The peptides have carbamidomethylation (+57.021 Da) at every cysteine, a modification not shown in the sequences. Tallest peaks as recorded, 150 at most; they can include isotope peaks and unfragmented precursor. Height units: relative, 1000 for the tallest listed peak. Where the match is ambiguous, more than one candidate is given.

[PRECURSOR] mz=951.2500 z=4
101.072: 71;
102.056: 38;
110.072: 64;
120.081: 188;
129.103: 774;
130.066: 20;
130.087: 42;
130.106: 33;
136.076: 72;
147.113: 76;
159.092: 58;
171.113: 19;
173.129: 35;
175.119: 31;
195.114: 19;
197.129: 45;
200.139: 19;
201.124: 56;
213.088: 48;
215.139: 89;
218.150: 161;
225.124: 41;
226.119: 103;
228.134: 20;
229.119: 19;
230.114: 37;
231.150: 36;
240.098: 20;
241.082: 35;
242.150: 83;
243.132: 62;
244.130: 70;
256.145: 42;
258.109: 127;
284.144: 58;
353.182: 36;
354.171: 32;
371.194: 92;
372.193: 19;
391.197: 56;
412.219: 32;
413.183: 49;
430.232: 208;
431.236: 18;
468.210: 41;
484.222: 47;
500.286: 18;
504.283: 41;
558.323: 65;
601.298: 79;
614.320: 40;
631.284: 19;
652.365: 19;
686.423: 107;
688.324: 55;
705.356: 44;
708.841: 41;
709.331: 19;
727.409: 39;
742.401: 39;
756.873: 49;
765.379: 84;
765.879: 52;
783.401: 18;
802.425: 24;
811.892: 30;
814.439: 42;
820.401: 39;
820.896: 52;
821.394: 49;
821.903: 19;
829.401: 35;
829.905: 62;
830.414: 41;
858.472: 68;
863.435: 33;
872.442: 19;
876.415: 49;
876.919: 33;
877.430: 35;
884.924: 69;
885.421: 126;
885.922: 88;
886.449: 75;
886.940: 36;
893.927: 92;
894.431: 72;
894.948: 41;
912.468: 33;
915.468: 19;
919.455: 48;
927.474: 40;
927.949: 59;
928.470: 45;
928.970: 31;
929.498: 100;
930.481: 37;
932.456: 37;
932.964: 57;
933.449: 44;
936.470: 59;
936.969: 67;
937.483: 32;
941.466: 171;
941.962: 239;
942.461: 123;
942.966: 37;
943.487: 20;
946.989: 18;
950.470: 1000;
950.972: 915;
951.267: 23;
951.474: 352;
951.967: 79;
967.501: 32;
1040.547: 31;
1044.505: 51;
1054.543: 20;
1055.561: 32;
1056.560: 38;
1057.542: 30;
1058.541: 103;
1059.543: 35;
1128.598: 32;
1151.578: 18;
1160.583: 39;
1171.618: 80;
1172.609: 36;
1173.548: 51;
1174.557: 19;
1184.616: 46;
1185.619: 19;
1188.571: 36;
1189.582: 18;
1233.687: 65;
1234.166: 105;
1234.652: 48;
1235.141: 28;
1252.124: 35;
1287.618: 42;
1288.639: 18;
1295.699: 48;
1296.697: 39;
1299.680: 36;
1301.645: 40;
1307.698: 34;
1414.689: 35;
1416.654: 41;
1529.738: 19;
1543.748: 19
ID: KFDLNSPWEAFPVYRQ[Deamidated]PPESLKLEAGDKKPDAK
Estimated probability: 0.45
Next best: KFDLNSPWEAFPVYRQPPESLKLEAGDKKPDAK as its M+1 isotope, 0.45
Species: Homo sapiens | Precursor neutral mass: 3800.971 Da
Assignments for the first candidate:
102.056 → immonium E
120.081 → immonium F
129.103 → y1-H2O
130.087 → y1-NH3
130.106 → y1-H2O M+1
136.076 → immonium Y
147.113 → y1
159.092 → immonium W
200.139 → y2-H2O
201.124 → y2-NH3
218.150 → y2
240.098 → internal-EAG-H2O
244.130 → b4-NH3^2
258.109 → internal-EAG
353.182 → b6^2
371.194 → internal-LEAG
391.197 → b3
412.219 → y4-H2O
413.183 → internal-PWE
430.232 → y4
431.236 → y4 M+1
484.222 → internal-PWEA
504.283 → b4
558.323 → y5
601.298 → b5-NH3
631.284 → internal-PWEAF
652.365 → internal-PPESLK
686.423 → y6
688.324 → b6-NH3
705.356 → b6
802.425 → b7
858.472 → y8
912.468 → y9-NH3
915.468 → b23^3
929.498 → y9
946.989 → parent-NH3^4
967.501 → y18-H2O^2
1040.547 → y10-H2O
1058.541 → y10
1059.543 → y10 M+1
1171.618 → y11
1188.571 → b10
1189.582 → b10 M+1
1234.166 → y22^2
1252.124 → b21^2
1307.698 → y23^2
1414.689 → b12-H2O

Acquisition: The sample was taken from Homo sapiens. Recorded for this sample: material: peripheral blood mononuclear cells; treatment: untreated control; extract: cytoplasmic proteins; method: LC-MS/MS, Q Exactive. The proteins had been digested by trypsin. Which fragmentation method? HCD.